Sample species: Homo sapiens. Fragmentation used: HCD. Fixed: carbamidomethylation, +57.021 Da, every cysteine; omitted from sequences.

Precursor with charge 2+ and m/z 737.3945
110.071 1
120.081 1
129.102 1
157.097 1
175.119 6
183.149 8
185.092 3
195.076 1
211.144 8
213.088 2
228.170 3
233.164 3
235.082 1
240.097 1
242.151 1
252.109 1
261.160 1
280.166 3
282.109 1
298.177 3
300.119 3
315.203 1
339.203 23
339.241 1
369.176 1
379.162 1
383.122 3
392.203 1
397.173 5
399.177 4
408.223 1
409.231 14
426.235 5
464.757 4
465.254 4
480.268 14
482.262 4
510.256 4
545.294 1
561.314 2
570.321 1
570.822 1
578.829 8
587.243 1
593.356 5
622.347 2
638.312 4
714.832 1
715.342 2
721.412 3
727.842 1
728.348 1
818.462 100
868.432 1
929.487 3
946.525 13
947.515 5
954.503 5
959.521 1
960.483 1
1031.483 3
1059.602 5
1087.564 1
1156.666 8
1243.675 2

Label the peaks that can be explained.
175.119 [y1]; 409.231 [y3]; 480.268 [y4]; 593.356 [y5]; 721.412 [y6]; 818.462 [y7]; 946.525 [y8]; 1059.602 [y9]; 1156.666 [y10]; 578.829 [y10²⁺]; 1243.675 [y11]; 622.347 [y11²⁺]; 392.203 [y3-NH3]; 929.487 [y8-NH3]; 465.254 [y8-NH3²⁺]; 570.321 [y10-NH3²⁺]; 213.088 [b2-H2O]; 300.119 [b3-H2O]; 397.173 [b4-H2O]; 510.256 [b5-H2O]; 638.312 [b6-H2O]; 157.097 [SP-CO internal]; 183.149 [PL-CO internal]; 185.092 [SP internal]; 211.144 [PL internal]; 242.151 [LQ internal]; 280.166 [SPL-H2O internal]; 298.177 [SPL internal]; 339.203 [PLQ internal]; 426.235 [SPLQ internal]; 110.071 [Imm-H]; 570.822 [y10-NH3²⁺+i]

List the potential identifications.
ETSPLQPQIAPHR, very strong, 99%

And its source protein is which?
Patatin-like phospholipase domain-containing protein 5 (PNPLA5, Q7Z6Z6), residues 408 to 420.

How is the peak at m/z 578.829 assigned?
That's y10²⁺ at m/z 578.829, in other words the last 10 residues (PLQPQIAPHR), charge 2+.

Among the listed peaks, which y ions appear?
y1, y3, y4, y5, y6, y7, y8, y9, y10 and y11.

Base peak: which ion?
m/z: 818.462 | Ion: y7 | Description: the last 7 residues (PQIAPHR), charge 1+